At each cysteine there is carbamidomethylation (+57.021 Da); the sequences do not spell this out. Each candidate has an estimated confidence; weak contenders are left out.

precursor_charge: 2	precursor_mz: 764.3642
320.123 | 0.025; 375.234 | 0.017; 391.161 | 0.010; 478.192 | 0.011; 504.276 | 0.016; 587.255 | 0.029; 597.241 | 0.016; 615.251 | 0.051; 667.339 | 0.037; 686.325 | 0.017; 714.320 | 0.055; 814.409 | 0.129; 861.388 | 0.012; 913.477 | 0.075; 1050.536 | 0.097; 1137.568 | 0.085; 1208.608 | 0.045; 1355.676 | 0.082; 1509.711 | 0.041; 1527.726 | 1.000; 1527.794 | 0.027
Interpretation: GDFASHVFYEVTR [almost certain]
Chemical formula: C70H98N18O21
Mass error: -1.0 ppm
Backbone bonds with an ion: 9 of 12
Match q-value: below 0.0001
Protein match: 4-hydroxy-2-oxoglutarate aldolase/2-dehydro-3-deoxyphosphogluconate aldolase (CCNA_01562, A0A0H3C6Y5)
Protein positions: 50-62
Observed mass: 1526.714 Da
Fragment annotation:
320.123 | 0.025 (b3); 375.234 | 0.017 (y3); 391.161 | 0.010 (b4); 478.192 | 0.011 (b5); 504.276 | 0.016 (y4); 587.255 | 0.029 (a6); 597.241 | 0.016 (b6-H2O); 615.251 | 0.051 (b6); 667.339 | 0.037 (y5); 686.325 | 0.017 (a7); 714.320 | 0.055 (b7); 814.409 | 0.129 (y6); 861.388 | 0.012 (b8); 913.477 | 0.075 (y7); 1050.536 | 0.097 (y8); 1137.568 | 0.085 (y9); 1208.608 | 0.045 (y10); 1355.676 | 0.082 (y11); 1509.711 | 0.041 (unassigned); 1527.726 | 1.000 (parent); 1527.794 | 0.027 (unassigned)

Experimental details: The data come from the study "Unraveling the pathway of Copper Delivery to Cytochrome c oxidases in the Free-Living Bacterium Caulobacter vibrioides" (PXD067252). The analysed material came from Caulobacter vibrioides NA1000. The sample: strain: NA1000; material: whole cells. Protease used: trypsin. The instrument in this experiment was timsTOF Pro.